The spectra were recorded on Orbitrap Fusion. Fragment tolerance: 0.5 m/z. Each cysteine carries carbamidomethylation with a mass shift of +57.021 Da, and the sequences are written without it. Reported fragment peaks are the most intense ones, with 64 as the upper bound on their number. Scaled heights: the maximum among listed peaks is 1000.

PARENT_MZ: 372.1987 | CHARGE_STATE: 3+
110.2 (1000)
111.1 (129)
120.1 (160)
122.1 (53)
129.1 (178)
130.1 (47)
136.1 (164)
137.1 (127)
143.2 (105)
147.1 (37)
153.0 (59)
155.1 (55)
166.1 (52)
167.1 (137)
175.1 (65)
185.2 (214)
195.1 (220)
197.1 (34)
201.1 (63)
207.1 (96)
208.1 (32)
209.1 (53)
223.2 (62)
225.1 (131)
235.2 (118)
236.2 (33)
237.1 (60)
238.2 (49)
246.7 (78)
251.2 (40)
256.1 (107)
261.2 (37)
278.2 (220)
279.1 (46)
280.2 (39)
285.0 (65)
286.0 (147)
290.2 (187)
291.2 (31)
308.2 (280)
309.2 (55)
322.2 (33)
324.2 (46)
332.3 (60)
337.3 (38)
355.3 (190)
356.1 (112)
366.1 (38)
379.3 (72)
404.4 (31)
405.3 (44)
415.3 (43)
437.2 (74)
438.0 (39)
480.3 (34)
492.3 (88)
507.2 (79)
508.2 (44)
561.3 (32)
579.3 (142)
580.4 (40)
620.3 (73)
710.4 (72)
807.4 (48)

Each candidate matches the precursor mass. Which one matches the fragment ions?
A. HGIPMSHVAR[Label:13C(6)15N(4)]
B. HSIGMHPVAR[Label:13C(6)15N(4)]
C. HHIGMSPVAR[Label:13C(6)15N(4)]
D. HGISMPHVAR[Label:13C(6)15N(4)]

Selected: A, HGIPMSHVAR[Label:13C(6)15N(4)]. The number of matched b and y ions is 14 for A, 5 for B, 6 for C and 9 for D.

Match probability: 0.99
Peaks accounted for: immonium H at 110.2, b3 at 308.2, b2 at 195.1, y1 at 185.2, y3 at 355.3, y5^2 or b3-H2O at 290.2, y5 at 579.3, a2 or y1-H2O at 167.1, y2 at 256.1, y4 at 492.3, y6 at 710.4, y7 at 807.4, b4 at 405.3, y5 13C at 580.4, y7^2 at 404.4